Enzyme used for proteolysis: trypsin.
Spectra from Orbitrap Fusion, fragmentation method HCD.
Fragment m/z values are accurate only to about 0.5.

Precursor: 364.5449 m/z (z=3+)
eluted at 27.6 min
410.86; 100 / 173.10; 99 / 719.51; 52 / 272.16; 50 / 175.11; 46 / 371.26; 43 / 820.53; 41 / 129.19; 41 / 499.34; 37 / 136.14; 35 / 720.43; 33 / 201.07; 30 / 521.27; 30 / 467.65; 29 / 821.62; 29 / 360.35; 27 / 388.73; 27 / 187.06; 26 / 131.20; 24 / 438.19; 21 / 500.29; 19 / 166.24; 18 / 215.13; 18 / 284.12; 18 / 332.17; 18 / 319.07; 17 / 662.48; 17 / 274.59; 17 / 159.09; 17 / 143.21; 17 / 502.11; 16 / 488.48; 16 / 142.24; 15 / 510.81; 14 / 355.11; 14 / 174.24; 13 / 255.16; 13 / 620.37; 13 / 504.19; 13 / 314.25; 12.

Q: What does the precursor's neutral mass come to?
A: 1090.613 Da; that is (m/z − 1.00728) times 3.

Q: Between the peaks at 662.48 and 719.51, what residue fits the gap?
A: A difference of 57.03 is observed; it matches glycine (G), residue mass 57.02.

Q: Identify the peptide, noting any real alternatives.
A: {"ASLTGYKVPR": "firm"}

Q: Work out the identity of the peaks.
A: y1 at 175.11 | y3 at 371.26 | y4 at 499.34 | y5 at 662.48 | y5 2+ at 332.17 | y6 at 719.51 | y6 2+ at 360.35 | y8 2+ at 467.65 | y9 2+ at 510.81 | b2 at 159.09 | b4-H2O at 355.11 | y2-NH3 or b3-NH3 at 255.16 | y2 or b3 at 272.16 | y7 2+ or b8 2+ at 410.86 | y7 or b8 at 820.53 | immonium Y at 136.14

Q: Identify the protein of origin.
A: Long-chain-fatty-acid--CoA ligase (BK022_19075, A0A1S1P2B6), residues 540 to 549; it is shared, with other genes numbering 3.

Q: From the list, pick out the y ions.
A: y1, y3, y4, y5, y6, y8 and y9.

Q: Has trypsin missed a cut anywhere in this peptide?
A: 1 altogether: after K7.

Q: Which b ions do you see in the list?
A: b2.